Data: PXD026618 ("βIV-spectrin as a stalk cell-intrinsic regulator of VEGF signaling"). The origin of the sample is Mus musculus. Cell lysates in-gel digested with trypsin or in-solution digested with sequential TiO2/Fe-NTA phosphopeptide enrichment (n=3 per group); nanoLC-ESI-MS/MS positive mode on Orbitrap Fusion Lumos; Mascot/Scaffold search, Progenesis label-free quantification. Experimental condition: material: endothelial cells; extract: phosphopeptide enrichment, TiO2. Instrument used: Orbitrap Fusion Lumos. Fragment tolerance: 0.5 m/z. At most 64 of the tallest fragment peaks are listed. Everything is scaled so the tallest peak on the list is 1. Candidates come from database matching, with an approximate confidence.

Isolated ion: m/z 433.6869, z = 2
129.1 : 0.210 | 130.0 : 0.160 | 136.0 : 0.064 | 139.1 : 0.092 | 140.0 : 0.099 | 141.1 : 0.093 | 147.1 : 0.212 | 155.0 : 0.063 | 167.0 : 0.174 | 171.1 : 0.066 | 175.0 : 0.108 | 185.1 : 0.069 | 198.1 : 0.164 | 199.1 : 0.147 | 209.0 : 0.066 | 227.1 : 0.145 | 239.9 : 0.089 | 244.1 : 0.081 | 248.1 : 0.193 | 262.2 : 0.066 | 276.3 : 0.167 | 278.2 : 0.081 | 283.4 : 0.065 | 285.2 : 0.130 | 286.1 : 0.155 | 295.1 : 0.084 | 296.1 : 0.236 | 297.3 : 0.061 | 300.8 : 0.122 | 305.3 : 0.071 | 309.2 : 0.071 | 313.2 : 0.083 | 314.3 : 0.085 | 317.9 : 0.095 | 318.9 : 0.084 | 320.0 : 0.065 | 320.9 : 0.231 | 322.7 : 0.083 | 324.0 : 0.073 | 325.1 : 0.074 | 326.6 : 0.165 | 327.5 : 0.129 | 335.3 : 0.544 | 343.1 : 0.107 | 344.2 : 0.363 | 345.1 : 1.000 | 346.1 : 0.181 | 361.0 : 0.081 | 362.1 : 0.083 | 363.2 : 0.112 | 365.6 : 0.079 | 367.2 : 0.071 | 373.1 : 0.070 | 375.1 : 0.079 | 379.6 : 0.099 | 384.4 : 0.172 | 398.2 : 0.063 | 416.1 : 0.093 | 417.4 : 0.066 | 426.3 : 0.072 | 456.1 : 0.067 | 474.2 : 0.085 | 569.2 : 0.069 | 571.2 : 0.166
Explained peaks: 147.1 y1 +K, 248.1 y2 +T, 345.1 y3 +P, 474.2 y4 +E, 571.2 y5 +P, 286.1 y5^2+, 129.1 b2 +GA, 296.1 b3 +S[Phospho], 198.1 b3-H3PO4, 295.1 b4-H3PO4, 375.1 b4-H2O
Call: GAS[Phospho]PEPTK
Estimated confidence: 0.99
PTMs: phosphorylation on S3; Calculated monoisotopic mass: 865.3583 Da; Backbone bonds with an ion: 6 of 7; From protein: Actin filament-associated protein 1-like 1 (Afap1l1, Q8BZI0); Taxon: Mus musculus; Neutral mass: 865.359 Da; Order taken from the database: G1-A2